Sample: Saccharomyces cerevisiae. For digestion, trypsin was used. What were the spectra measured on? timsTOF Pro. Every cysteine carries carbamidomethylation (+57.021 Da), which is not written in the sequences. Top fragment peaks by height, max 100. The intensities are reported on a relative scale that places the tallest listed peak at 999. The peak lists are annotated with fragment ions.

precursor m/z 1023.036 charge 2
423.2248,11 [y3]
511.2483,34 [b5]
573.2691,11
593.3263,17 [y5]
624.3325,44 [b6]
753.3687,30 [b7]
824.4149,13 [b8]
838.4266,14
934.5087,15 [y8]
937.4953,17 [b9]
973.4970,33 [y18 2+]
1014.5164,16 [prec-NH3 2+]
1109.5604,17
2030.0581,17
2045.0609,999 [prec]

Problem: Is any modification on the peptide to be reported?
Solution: No.

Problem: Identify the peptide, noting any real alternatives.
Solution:
#1 VPANEIEAISSPLMGIFEK - 0.99

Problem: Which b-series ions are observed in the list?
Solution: b5, b6, b7, b8 and b9.